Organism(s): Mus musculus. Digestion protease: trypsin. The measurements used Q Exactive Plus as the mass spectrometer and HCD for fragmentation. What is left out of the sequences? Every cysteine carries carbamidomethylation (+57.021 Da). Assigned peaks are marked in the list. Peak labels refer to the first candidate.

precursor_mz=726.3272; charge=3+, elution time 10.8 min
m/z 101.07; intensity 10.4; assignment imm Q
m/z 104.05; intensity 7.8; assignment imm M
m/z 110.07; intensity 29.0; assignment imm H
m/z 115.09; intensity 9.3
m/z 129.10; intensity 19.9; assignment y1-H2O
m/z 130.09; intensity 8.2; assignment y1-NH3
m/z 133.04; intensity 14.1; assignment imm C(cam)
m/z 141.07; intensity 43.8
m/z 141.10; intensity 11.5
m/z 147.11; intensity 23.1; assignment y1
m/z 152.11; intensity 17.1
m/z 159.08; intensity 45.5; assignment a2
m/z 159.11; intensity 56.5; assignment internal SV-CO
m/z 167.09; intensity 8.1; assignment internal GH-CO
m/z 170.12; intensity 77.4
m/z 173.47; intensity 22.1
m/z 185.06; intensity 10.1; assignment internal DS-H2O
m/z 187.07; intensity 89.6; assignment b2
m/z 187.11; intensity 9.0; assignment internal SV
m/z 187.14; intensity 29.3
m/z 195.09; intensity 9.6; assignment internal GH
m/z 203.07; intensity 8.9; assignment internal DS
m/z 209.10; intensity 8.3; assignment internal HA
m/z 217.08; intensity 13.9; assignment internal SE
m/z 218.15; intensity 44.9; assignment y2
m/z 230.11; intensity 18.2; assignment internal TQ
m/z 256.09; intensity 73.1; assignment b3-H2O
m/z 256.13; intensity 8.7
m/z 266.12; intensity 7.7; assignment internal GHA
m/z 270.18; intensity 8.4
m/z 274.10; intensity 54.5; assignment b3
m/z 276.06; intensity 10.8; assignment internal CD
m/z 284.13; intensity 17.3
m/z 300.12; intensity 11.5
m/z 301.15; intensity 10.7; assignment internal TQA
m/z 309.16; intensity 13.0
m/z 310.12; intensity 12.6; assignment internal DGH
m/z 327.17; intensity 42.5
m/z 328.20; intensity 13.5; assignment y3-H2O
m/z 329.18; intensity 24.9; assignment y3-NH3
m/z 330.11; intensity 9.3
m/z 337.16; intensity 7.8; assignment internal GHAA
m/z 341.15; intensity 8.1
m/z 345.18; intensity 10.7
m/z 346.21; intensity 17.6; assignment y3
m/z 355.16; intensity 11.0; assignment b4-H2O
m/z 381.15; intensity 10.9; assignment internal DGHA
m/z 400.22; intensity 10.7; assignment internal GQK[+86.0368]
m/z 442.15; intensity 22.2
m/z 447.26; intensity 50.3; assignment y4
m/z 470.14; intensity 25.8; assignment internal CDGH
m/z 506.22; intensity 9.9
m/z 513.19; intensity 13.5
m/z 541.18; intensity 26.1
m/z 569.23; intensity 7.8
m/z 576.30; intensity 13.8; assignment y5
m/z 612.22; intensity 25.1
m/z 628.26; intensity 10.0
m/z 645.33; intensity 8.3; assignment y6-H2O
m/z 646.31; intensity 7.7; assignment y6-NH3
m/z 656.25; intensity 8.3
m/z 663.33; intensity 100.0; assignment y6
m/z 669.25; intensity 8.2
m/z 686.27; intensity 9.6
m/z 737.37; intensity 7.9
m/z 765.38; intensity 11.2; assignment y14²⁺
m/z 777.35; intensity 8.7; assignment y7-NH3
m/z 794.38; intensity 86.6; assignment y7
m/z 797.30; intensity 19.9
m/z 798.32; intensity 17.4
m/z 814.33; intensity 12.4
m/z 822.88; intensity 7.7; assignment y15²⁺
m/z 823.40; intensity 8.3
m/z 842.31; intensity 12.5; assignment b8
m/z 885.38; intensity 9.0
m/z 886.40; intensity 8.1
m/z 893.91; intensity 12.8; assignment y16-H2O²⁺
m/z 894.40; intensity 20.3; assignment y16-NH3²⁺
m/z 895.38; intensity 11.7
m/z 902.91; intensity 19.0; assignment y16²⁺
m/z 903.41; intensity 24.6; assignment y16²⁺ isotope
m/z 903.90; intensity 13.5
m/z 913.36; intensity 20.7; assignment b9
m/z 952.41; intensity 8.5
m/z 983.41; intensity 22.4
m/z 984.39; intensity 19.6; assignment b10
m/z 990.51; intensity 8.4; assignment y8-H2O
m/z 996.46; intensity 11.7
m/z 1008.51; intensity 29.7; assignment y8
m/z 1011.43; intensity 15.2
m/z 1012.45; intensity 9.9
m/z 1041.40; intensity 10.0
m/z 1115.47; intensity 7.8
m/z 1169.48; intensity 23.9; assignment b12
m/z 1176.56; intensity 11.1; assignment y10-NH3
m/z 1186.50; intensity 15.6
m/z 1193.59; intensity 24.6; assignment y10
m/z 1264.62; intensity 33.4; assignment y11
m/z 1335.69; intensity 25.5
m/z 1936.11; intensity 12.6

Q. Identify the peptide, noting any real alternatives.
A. ADSVCDGHAAGQK[+86.0368]MSETQAK (prob. 90%)

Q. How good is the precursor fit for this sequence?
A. Referenced to the computed m/z of 726.3248, the error is +3.3 ppm.

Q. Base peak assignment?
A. m/z 663.33 = y6; the last 6 residues (SETQAK), charge 1+.